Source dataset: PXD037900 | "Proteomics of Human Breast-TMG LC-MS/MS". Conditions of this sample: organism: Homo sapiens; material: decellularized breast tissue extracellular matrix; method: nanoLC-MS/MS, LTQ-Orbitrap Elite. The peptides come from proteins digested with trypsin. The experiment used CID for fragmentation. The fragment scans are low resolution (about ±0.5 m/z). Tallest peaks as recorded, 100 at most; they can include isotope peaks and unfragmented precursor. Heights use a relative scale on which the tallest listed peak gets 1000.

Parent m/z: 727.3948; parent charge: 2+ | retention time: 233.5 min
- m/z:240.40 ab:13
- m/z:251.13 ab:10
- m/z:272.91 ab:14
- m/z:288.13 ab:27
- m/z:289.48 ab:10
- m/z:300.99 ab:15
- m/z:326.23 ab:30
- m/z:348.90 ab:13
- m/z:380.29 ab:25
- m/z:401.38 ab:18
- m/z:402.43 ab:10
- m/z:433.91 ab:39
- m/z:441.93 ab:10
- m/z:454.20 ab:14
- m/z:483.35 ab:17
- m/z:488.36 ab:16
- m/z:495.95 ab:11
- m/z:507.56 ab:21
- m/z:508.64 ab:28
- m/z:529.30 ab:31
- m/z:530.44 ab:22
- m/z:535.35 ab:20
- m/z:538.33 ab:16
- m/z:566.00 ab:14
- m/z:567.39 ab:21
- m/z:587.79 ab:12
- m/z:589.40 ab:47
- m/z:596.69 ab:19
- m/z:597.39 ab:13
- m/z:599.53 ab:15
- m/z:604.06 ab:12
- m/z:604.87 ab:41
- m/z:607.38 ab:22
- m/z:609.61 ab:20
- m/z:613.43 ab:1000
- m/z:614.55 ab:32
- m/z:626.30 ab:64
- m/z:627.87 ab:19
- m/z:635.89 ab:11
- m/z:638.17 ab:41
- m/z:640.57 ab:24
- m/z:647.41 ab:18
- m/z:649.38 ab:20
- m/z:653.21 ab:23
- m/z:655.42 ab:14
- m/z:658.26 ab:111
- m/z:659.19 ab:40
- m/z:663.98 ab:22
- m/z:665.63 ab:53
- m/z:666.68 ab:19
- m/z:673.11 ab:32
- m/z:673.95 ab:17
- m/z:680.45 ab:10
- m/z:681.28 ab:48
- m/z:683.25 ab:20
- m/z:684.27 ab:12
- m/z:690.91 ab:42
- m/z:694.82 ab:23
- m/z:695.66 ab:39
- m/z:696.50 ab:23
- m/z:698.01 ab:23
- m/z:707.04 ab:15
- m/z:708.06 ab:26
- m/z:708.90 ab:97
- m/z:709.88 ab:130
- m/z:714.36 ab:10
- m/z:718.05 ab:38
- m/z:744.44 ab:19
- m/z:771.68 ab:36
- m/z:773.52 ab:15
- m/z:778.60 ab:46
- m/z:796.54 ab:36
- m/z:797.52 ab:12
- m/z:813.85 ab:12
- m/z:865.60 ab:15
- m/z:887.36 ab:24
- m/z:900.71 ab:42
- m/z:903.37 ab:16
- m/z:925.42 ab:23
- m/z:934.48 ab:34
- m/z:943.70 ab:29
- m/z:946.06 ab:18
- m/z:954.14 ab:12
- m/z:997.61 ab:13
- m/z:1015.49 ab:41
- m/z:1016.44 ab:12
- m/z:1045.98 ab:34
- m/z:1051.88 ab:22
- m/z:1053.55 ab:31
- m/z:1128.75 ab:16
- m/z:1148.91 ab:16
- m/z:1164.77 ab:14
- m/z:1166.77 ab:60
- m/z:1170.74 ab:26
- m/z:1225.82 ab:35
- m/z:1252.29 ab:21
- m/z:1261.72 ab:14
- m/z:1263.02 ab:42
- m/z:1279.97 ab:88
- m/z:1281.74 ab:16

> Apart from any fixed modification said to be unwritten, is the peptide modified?
Modifications to report: none.

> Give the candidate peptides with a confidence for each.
{"DLPLDEIEQIIR": 0.99}

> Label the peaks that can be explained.
529.30: y4
658.26: y5
771.68: y6
900.71: y7
1225.82: y10
613.43: y10^2+
326.23: b3
796.54: b7
1053.55: b9
1166.77: b10
1279.97: b11
640.57: y5-H2O
778.60: b7-H2O
659.19: y5 iso1
797.52: b7 iso1

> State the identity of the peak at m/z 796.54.
The signal at m/z 796.54 is annotated b7: the first 7 residues (DLPLDEI), charge 1+.

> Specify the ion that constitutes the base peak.
m/z 613.43: y10^2+, the last 10 residues (PLDEIEQIIR), charge 2+.

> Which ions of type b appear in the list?
b3, b7, b9, b10 and b11.